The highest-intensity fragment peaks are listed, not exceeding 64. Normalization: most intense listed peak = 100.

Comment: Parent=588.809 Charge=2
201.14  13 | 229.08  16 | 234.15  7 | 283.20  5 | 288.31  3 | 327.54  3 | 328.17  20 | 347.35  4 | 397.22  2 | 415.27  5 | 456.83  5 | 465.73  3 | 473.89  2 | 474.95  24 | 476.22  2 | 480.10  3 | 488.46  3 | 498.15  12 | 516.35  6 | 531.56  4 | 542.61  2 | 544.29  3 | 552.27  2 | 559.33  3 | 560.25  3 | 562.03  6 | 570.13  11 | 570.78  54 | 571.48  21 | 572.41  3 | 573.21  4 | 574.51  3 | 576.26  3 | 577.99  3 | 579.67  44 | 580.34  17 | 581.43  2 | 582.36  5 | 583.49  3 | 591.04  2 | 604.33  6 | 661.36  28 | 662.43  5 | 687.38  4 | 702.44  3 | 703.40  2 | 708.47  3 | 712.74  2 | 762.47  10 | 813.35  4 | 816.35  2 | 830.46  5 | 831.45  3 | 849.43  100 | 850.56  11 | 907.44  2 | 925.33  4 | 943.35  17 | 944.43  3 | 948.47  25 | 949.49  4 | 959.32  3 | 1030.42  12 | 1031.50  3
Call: DLVSTGEQISK 99%
PTMs: none
Formula: C49H85N13O20
Monoisotopic mass: 1175.6034 Da
Matched intensity: 66%
Bonds covered: 9 of 10
Protein: UPF0210 protein SAMN02745229_00422 (SAMN02745229_00422, A0A1M5SWC4)
Species: Butyrivibrio fibrisolvens
Ions assigned:
| m/z | ion |
|---|---|
| 849.43 | y_8 |
| 579.67 | precursor-H2O++ |
| 661.36 | y_6 |
| 948.47 | y_9 |
| 474.95 | y_9++ |
| 328.17 | b_3 |
| 943.35 | b_9 |
| 229.08 | b_2 |
| 201.14 | a_2 |
| 498.15 | b_5-H2O |
| 1030.42 | b_10 |
| 850.56 | y_8 isotope |
| 762.47 | y_7 |
| 234.15 | y_2 |
| 516.35 | b_5 |
| 604.33 | y_5 |
| 830.46 | b_8 |
| 662.43 | y_6 isotope |
| 415.27 | b_4 |
| 573.21 | b_6 |
| 347.35 | y_3 |
| 949.49 | y_9 isotope |
| 813.35 | b_8-NH3 |
| 702.44 | b_7 |
| 1031.50 | b_10 isotope |
| 944.43 | b_9 isotope |
| 397.22 | b_4-H2O |

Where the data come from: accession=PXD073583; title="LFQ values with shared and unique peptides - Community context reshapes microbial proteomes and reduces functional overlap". Cell pellets sonicated, proteins separated by SDS-PAGE with in-gel digestion, or S-Trap plus basic pH reversed-phase fractionation for pairwise pellets; supernatants enriched with StrataClean beads then gel. C18 nanoLC, CID data-dependent MS/MS on LTQ Orbitrap, Velos Pro or Elite. Recorded for this sample: medium: YCFA medium. Digestion enzyme: trypsin. Fragmentation: CID. Fragment masses are of low resolution, good to about 0.5 m/z.